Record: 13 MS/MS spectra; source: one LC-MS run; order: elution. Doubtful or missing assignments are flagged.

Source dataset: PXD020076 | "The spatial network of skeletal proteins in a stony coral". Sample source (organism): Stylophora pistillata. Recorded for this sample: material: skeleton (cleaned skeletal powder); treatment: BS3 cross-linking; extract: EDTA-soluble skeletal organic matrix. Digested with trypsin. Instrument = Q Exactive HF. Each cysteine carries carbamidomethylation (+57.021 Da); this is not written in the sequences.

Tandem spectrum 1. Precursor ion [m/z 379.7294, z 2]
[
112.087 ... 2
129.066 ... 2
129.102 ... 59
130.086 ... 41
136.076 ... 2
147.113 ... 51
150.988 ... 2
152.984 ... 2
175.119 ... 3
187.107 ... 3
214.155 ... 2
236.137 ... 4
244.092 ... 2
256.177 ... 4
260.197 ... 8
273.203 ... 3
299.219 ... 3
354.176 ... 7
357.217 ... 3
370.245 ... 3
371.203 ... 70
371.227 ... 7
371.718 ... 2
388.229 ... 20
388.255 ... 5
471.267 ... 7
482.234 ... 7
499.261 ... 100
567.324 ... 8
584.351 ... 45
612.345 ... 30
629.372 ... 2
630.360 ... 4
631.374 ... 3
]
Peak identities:
499.261: b5+
371.203: b3+
129.102: y1-H2O+
147.113: y1+
584.351: a6+
130.086: y1-NH3+
612.345: b6+
260.197: y2+
482.234: b5-NH3+
354.176: b3-NH3+
471.267: a5+
371.227: y4-NH3+
388.255: y4+
256.177: b2+
370.245: y4-H2O+
112.087: R-NH3 immonium
244.092: DAG internal
129.066: AG internal
Assignment: VRDAGIK
How sure: weak

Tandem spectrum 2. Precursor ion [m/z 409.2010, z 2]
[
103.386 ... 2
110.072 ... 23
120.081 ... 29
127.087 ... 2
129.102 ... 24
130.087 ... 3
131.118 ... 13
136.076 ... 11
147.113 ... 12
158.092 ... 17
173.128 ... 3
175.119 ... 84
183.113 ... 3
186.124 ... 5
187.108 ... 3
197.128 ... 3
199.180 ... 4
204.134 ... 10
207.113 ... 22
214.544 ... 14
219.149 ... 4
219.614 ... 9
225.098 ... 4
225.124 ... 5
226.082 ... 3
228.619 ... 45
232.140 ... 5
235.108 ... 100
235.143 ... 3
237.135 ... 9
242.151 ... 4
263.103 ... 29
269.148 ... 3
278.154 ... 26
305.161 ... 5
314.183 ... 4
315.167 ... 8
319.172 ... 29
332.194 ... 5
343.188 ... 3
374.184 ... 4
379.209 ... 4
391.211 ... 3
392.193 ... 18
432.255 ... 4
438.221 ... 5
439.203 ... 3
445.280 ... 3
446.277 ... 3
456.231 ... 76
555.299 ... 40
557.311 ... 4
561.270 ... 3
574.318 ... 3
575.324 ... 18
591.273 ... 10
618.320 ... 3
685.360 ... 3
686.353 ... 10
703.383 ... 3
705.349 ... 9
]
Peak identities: nothing assigned
Assignment: unidentified

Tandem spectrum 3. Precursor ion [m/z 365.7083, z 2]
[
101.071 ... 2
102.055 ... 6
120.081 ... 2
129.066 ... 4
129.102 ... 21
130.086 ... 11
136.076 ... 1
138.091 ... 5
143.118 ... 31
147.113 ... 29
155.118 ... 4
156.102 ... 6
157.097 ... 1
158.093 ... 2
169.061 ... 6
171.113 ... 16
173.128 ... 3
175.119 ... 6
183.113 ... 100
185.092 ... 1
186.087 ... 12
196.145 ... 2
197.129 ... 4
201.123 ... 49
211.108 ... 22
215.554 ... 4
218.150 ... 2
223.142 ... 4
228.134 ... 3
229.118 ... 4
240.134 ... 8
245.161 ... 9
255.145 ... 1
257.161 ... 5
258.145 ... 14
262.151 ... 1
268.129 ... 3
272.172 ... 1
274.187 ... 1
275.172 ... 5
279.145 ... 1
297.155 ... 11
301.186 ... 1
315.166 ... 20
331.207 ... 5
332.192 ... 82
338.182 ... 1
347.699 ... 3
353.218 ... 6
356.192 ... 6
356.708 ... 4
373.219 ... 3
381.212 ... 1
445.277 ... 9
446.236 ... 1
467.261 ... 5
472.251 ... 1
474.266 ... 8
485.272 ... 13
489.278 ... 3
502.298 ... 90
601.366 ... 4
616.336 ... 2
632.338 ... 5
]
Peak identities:
502.298: y5+
332.192: y3+
201.123: a2+
143.118: GL-CO internal
147.113: y1+
211.108: b2-H2O+
129.102: y1-H2O+
315.166: y3-NH3+
171.113: GL internal
258.145: a3+
485.272: y5-NH3+
186.087: GQ internal
130.086: y1-NH3+
445.277: y4+
356.192: GLGQ internal
102.055: a1+
257.161: y2-H2O+
275.172: y2+
229.118: b2+
601.366: y6+
223.142: y4++
228.134: GLG internal
268.129: b3-H2O+
101.071: Q immonium
158.093: GQ-CO internal
157.097: VG internal
381.212: b4-H2O+
301.186: y6++
Assignment: EVGLGQK
How sure: strong
Molecular formula: C31H55N9O11; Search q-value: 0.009; Residues the ladder does not order: none

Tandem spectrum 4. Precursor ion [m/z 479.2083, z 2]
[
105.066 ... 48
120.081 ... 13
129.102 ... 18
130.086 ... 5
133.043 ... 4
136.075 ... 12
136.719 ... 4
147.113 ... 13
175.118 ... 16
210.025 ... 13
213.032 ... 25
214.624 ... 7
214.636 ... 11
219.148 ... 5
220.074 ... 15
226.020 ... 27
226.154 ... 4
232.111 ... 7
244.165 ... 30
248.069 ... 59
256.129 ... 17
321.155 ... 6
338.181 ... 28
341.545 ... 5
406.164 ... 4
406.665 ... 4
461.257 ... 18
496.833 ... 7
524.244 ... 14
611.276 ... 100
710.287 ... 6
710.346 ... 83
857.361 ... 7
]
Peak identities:
611.276: y5+
710.346: y6+
248.069: b2+
338.181: y2+
175.118: y1+
220.074: a2+
524.244: y4+
136.075: Y immonium
321.155: y2-NH3+
133.043: C(cam) immonium
Assignment: SCVSGEYR
How sure: very strong
Molecular formula: C38H60N12O15S; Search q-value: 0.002; Residues the ladder does not order: S1-C2, G5-E6

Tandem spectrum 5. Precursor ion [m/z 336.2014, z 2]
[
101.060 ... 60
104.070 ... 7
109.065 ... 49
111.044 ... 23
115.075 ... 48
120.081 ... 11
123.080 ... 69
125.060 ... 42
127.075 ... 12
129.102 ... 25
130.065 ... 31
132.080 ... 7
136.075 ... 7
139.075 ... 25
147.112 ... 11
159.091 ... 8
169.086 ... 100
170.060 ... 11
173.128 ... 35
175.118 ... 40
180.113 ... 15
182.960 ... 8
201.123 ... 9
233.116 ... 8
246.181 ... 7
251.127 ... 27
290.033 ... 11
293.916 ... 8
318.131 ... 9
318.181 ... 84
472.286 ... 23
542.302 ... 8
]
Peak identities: nothing assigned
Assignment: no peptide assigned

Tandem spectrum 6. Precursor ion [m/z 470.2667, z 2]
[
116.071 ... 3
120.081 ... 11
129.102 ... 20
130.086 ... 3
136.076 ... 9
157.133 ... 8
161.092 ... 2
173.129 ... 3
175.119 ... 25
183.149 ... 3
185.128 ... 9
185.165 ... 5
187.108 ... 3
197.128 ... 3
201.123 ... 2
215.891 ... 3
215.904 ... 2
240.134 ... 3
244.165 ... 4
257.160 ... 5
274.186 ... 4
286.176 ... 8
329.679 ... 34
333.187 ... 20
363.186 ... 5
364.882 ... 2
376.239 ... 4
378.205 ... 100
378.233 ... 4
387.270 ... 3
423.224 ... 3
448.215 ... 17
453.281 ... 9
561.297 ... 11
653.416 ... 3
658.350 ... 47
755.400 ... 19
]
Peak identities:
378.205: y7++
658.350: y6+
329.679: y6++
175.119: y1+
333.187: y3+
755.400: y7+
448.215: y4+
561.297: y5+
185.128: b2+
157.133: a2+
423.224: PPID internal
Assignment: IAPPIDGTR
How sure: very strong
Molecular formula: C41H70N12O13; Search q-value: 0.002; Residues the ladder does not order: I1-A2, G7-T8

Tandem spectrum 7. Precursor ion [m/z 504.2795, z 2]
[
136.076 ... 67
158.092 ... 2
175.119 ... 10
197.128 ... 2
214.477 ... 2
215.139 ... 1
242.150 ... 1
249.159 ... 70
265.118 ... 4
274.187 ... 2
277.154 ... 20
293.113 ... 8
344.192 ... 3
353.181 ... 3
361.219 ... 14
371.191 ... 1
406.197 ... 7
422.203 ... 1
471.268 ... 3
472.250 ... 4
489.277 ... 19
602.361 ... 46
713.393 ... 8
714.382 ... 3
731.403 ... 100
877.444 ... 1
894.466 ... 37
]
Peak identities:
731.403: y6+
249.159: a2+
136.076: Y immonium
602.361: y5+
894.466: y7+
277.154: b2+
489.277: y4+
361.219: y3+
175.119: y1+
713.393: y6-H2O+
293.113: YE internal
406.197: b3+
265.118: YE-CO internal
472.250: y4-NH3+
714.382: y6-NH3+
353.181: ELQ-H2O internal
344.192: y3-NH3+
471.268: y4-H2O+
274.187: y2+
158.092: y1-NH3+
242.150: LQ internal
877.444: y7-NH3+
371.191: ELQ internal
Assignment: IYELQSVR
How sure: strong
Molecular formula: C45H74N12O14; Residues the ladder does not order: none

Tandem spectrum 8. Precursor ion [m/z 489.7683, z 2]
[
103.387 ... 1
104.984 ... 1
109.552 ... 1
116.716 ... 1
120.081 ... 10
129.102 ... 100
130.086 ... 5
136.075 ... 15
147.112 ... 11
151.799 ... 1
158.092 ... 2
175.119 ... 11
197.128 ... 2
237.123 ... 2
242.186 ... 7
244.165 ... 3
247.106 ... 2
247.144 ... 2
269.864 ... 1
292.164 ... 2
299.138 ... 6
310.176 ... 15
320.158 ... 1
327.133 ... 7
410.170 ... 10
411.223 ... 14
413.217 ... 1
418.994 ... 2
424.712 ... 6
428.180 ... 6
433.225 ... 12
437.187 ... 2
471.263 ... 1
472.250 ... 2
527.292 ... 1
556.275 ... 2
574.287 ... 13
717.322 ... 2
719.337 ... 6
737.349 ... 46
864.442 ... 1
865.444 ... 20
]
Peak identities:
129.102: y1-H2O+
737.349: y5+
865.444: y6+
136.075: Y immonium
310.176: y2+
411.223: y3+
574.287: y4+
433.225: y6++
147.112: y1+
410.170: YYT-H2O internal
327.133: YY internal
242.186: b2+
719.337: y5-H2O+
424.712: y6-NH3++
428.180: YYT internal
299.138: YY-CO internal
130.086: y1-NH3+
556.275: y4-H2O+
292.164: y2-H2O+
Assignment: IKYYTYK
How sure: very strong
Molecular formula: C49H71N9O12; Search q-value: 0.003; Residues the ladder does not order: none

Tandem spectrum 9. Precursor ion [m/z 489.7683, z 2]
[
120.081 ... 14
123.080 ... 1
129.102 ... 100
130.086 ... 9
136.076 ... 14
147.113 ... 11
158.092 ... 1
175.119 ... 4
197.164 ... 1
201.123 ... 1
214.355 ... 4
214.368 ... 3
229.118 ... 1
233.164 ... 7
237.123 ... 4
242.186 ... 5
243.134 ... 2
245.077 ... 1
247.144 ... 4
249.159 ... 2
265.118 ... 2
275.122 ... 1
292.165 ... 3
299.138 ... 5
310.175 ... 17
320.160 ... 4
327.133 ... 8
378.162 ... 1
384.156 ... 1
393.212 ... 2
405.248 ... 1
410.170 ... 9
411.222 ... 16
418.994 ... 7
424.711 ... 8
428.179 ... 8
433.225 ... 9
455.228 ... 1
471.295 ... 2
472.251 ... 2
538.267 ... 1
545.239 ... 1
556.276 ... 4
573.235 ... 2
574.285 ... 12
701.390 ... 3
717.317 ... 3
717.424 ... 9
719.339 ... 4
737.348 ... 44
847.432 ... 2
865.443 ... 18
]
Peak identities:
129.102: y1-H2O+
737.348: y5+
865.443: y6+
310.175: y2+
411.222: y3+
136.076: Y immonium
574.285: y4+
147.113: y1+
433.225: y6++
410.170: YYT-H2O internal
130.086: y1-NH3+
327.133: YY internal
428.179: YYT internal
424.711: y6-NH3++
242.186: b2+
299.138: YY-CO internal
237.123: YT-CO internal
719.339: y5-H2O+
556.276: y4-H2O+
292.165: y2-H2O+
265.118: YT internal
847.432: y6-H2O+
393.212: y3-H2O+
455.228: KYY internal
405.248: b3+
Assignment: IKYYTYK
How sure: strong
Molecular formula: C49H71N9O12; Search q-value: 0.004; Residues the ladder does not order: none

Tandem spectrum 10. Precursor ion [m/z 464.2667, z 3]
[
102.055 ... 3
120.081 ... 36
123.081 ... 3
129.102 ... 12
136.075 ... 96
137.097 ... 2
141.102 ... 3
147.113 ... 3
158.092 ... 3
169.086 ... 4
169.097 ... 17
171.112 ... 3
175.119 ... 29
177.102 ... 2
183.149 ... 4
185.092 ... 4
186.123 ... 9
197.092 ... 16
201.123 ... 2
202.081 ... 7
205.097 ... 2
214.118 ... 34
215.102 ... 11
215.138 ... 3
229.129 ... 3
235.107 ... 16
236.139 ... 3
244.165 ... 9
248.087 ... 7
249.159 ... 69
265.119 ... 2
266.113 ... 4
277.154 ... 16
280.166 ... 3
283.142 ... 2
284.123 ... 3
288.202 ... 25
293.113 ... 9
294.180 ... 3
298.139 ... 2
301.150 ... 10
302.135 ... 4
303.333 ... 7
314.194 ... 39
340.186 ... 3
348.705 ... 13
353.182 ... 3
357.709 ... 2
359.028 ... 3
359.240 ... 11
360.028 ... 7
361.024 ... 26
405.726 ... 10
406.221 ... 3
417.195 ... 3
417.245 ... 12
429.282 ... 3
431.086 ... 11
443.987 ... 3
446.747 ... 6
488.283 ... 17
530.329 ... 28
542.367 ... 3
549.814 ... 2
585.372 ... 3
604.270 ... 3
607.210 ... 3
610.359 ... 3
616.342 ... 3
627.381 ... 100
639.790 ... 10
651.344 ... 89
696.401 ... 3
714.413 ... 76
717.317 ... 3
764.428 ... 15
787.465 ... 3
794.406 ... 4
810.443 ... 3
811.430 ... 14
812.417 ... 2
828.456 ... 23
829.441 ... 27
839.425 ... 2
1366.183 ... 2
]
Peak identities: nothing assigned
Assignment: no peptide assigned

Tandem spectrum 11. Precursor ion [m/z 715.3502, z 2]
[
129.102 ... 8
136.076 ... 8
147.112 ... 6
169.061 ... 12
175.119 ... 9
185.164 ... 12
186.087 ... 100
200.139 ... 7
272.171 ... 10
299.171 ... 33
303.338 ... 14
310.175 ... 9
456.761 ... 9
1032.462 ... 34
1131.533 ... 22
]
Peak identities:
186.087: b2+
1032.462: y9+
299.171: b3+
1131.533: y10+
169.061: b2-NH3+
310.175: y2+
136.076: Y immonium
129.102: y1-H2O+
147.112: y1+
Assignment: ANIVSGTESNFYK
How sure: strong
Molecular formula: C63H96N16O22; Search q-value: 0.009; Residues the ladder does not order: A1-N2, S5-F11

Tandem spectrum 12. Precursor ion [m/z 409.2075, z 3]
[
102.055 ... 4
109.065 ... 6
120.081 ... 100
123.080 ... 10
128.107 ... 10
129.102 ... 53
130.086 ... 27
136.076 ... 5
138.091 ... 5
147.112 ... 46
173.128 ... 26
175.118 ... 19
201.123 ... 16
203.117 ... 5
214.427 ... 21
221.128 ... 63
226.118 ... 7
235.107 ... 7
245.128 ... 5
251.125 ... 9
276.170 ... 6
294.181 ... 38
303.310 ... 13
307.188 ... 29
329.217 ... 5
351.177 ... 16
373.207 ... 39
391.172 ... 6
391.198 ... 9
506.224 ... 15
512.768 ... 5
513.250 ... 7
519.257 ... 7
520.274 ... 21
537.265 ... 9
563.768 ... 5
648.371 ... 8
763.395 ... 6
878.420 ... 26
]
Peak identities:
120.081: F immonium
129.102: y1-H2O+
147.112: y1+
373.207: y3+
130.086: y1-NH3+
878.420: y7+
173.128: a2+
520.274: y4+
201.123: b2+
506.224: FDDK internal
391.198: DKF internal
648.371: y5+
513.250: y8++
763.395: y6+
276.170: KF internal
563.768: y9++
245.128: FP internal
102.055: E immonium
Assignment: VTFDDKFPEK
How sure: very strong
Molecular formula: C57H84N12O18; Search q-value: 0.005; Residues the ladder does not order: P8-E9

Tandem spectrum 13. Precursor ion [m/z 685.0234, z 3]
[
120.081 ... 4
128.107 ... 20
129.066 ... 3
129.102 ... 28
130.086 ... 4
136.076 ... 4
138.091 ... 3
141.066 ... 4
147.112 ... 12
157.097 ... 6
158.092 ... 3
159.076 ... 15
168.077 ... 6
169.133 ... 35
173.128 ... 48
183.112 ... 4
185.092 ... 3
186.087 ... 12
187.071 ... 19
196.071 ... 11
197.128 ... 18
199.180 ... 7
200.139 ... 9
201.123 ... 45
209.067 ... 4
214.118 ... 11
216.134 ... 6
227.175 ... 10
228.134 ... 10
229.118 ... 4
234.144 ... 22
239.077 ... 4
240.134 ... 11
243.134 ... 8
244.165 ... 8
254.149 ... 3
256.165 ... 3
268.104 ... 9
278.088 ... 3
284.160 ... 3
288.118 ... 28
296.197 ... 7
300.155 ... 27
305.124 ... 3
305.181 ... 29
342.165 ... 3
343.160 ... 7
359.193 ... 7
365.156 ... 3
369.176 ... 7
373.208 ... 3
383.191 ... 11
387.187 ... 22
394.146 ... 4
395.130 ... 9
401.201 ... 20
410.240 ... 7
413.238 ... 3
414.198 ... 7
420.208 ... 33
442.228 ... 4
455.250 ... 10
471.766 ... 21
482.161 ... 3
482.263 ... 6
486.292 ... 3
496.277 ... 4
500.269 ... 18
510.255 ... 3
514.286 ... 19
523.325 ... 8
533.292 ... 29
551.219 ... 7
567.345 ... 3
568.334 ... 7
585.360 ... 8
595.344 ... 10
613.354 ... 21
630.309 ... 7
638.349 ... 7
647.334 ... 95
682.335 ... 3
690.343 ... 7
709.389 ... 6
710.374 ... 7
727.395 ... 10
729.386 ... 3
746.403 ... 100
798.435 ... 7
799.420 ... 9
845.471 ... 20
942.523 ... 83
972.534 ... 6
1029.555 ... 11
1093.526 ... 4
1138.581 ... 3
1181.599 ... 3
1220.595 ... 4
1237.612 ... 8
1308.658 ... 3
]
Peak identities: nothing assigned
Assignment: none found